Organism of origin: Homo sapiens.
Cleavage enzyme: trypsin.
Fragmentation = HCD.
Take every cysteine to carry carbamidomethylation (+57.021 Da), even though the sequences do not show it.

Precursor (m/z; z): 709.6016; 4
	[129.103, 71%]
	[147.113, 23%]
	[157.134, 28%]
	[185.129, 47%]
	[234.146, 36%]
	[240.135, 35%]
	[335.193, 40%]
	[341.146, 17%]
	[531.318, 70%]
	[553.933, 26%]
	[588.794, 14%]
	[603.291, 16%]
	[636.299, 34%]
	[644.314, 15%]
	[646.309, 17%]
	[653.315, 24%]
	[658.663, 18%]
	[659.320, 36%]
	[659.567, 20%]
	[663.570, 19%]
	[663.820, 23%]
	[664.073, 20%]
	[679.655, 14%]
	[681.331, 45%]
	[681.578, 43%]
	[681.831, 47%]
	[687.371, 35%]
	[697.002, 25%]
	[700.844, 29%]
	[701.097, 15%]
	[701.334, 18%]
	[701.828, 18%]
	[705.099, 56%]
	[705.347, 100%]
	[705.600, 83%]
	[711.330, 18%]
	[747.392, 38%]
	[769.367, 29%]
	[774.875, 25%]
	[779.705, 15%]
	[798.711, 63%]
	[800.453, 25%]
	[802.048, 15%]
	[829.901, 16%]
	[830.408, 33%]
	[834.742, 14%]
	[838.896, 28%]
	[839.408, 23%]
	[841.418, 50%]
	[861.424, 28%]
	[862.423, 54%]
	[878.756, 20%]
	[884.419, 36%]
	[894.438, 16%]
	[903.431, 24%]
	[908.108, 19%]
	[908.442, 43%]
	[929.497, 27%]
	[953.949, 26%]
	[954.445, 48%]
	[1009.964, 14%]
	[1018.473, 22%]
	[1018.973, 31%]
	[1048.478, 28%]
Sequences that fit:
1. IAEKGSTIETEQKEDKGEDSEPVTSK, firm
PTMs: none
Theoretical neutral mass: 2834.3669 Da
Cleavages seen: 20 of 25
Source protein: Protein enabled homolog (ENAH, Q8N8S7)
Position in protein: 458-483
Stretches of unproven order: S6-T7, K13-E14, G17-E18, S20-E21, P22-V23
Identified fragments: 147.113 (y1), 234.146 (y2), 335.193 (y3), 531.318 (y5), 747.392 (y7), 862.423 (y8), 1048.478 (y10), 588.794 (y11^2), 646.309 (y12^2), 774.875 (y14^2), 838.896 (y15^2), 903.431 (y16^2), 953.949 (y17^2), 636.299 (y17^3), 1018.473 (y18^2), 779.705 (y21^3), 798.711 (y22^3), 841.418 (y23^3), 884.419 (y24^3), 663.570 (y24^4), 908.108 (y25^3), 681.331 (y25^4), 185.129 (b2), 687.371 (b7), 800.453 (b8), 929.497 (b9), 644.314 (b12^2), 830.408 (b15^2), 553.933 (b15^3), 658.663 (b18^3), 697.002 (b19^3), 129.103 (y1-H2O), 701.828 (y13-H2O^2), 829.901 (y15-H2O^2), 1009.964 (y18-NH3^2), 157.134 (a2), 705.099 (prec-H2O^4), 705.347 (prec-NH3^4), 663.820 (y24^4 iso1), 664.073 (y24^4 iso2), 681.578 (y25^4 iso1), 681.831 (y25^4 iso2), 705.600 (prec-NH3^4 iso1), 908.442 (y25^3 iso1), 954.445 (y17^2 iso1), 1018.973 (y18^2 iso1)